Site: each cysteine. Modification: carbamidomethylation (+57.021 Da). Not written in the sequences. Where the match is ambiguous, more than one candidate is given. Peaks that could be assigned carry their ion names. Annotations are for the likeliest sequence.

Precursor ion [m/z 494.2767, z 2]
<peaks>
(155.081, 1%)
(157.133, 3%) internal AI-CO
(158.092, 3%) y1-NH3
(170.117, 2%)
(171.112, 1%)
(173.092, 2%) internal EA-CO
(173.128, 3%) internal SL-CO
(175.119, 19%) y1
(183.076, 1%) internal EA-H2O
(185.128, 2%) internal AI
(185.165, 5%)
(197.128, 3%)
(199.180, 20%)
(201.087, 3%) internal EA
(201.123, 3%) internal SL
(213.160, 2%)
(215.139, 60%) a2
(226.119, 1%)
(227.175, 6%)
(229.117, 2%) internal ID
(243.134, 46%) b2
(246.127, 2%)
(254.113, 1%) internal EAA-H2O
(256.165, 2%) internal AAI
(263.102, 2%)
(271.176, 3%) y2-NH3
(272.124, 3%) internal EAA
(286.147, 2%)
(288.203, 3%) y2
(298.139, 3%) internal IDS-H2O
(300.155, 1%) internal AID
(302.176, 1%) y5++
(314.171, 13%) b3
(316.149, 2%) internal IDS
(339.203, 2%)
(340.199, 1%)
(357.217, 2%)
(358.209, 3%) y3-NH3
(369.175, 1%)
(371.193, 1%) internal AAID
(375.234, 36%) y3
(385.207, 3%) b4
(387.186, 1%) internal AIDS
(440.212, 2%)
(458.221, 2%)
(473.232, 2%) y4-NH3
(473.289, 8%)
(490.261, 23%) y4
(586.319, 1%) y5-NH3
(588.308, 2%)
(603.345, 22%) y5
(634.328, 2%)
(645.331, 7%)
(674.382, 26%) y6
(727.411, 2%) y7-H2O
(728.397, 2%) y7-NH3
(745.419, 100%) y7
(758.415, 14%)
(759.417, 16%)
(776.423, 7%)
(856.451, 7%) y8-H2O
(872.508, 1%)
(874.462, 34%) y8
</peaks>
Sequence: IEAAIDSLR, 99%
Calculated monoisotopic mass: 986.5397 Da
Precursor error: -0.8 ppm
Backbone bonds with an ion: 8 of 8
Protein: Arginine--tRNA ligase (argS, Q5LQI6)

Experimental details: The study's record names Alteromonas macleodii and Ruegeria pomeroyi DSS-3. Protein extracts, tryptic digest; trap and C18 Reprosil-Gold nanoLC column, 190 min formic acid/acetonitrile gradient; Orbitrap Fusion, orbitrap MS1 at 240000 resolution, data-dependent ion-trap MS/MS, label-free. Conditions of this sample: strain: DSS-3; material: cells; medium: acetate. Enzyme used for proteolysis: trypsin. The data come from Orbitrap Fusion.